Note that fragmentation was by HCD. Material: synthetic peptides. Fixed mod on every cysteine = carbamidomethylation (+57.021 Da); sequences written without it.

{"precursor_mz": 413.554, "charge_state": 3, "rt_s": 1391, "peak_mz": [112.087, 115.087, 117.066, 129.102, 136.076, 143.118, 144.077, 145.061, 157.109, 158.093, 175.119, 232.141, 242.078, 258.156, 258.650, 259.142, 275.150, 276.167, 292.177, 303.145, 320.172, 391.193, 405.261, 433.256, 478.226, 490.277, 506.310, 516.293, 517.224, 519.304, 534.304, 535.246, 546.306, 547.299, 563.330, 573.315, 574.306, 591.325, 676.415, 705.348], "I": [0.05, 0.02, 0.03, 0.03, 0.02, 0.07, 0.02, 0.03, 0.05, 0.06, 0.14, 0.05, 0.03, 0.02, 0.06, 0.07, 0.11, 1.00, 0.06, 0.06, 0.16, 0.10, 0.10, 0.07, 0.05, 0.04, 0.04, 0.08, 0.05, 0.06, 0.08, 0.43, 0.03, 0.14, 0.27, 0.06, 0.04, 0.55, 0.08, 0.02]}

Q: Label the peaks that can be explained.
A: y1 = 175.119; y2 = 276.167; y3 = 391.193; y4 = 478.226; y5 = 535.246; y7 = 705.348; b2 = 320.172; b3 = 433.256; b4 = 534.304; b5 = 591.325; y1-H2O = 157.109; y1-NH3 = 158.093; y2-H2O = 258.156; y2-NH3 = 259.142; b2-NH3 = 303.145; b4-H2O = 516.293; b4-H2O 2+ = 258.650; b5-H2O = 573.315; a2 = 292.177; a3 = 405.261; a4 = 506.310; a5 = 563.330; GS-CO internal = 117.066; GS internal = 145.061; R-NH3 immonium = 112.087; Y immonium = 136.076

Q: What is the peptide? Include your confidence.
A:
- RYLTGIGSDTR	very strong

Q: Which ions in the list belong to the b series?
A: b2, b3, b4 and b5.